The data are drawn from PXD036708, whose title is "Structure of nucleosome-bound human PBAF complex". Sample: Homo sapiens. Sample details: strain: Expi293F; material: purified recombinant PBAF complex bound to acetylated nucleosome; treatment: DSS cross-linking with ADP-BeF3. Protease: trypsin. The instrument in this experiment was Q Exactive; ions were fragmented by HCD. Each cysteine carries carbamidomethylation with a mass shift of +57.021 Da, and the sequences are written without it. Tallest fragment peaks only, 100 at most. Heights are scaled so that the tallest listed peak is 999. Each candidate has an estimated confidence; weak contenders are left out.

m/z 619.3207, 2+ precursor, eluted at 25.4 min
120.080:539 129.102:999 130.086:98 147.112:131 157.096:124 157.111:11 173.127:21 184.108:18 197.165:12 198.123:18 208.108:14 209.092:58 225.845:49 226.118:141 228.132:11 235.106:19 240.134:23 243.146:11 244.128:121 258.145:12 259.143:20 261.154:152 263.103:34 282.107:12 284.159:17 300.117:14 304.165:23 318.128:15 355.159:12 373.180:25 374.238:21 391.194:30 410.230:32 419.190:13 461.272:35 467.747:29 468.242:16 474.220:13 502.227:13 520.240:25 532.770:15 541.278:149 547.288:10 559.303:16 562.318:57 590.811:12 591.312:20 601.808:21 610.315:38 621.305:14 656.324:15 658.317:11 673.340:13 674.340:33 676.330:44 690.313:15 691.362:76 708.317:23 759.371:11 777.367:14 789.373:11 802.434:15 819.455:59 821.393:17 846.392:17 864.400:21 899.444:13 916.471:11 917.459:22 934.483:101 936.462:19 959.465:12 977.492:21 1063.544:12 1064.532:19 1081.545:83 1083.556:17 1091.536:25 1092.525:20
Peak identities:
y1 147.112
y2 261.154
y3 374.238
y4 461.272
y5 562.318
y6 691.362
y7 819.455
y7^2 410.230
y8 934.483
y8^2 467.747
y9 1081.545
y9^2 541.278
y10^2 590.811
b2 157.096
b3 304.165
b4 419.190
b5 547.288
b6 676.330
b7 777.367
b8 864.400
b9 977.492
b10 1091.536
y1-17 130.086
y2-18 243.146
y2-17 244.128
y6-18 673.340
y6-17 674.340
y7-17 802.434
y8-18 916.471
y8-17 917.459
y9-18 1063.544
y9-17 1064.532
y9-17^2 532.770
b6-18 658.317
b7-18 759.371
b8-18 846.392
a2 129.102
a4 391.194
prec-18^2 610.315
int(LN) 228.132
int(FD-28) 235.106
int(KE-18) 240.134
int(KE) 258.145
int(FD) 263.103
int(ETS-18) 300.117
int(ETS) 318.128
int(DKET) 474.220
int(FDKE) 520.240
imm(F) 120.080
Call: GVFDKETSLNK, probability 0.99
Mods: none
Formula: C54H88N14O19
Calculated mass: 1236.6350 Da
Explained intensity: 83%
Backbone bonds with an ion: 10 of 10
From protein: Nuclear factor related to kappa-B-binding protein (NFRKB, Q6P4R8)
Protein positions: 552-562
Organism: Homo sapiens
Neutral mass: 1236.627 Da